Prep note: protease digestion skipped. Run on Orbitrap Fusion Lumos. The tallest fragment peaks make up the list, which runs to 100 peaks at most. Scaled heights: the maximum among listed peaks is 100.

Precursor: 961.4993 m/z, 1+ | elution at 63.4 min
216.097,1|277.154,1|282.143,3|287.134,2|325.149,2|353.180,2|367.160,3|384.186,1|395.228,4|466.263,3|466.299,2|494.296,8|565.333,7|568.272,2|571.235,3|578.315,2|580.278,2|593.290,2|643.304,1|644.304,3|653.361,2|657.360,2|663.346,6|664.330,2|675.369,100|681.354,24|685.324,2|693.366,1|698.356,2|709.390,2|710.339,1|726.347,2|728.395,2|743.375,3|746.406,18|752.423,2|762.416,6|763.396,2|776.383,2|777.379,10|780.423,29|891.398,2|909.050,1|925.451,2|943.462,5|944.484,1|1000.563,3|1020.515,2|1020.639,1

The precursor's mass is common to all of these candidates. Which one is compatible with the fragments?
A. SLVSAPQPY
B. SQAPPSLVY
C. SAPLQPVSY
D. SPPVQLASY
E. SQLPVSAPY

Choice B (SQAPPSLVY).

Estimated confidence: almost certain, 99%
Identified fragments:
b2+: 216.097
internal PPS: 282.143
b3+: 287.134
internal APPS: 353.180
b4-NH3+: 367.160
b4+: 384.186
internal PPSL: 395.228
internal PPSLV: 494.296
b6+: 568.272
y5+: 578.315
a7+: 653.361
y6-H2O+: 657.360
b7-H2O+: 663.346
b7-NH3+: 664.330
y6+: 675.369
b7+: 681.354
y7-H2O+: 728.395
y7+: 746.406
a8+: 752.423
b8-H2O+: 762.416
b8-NH3+: 763.396
b8+: 780.423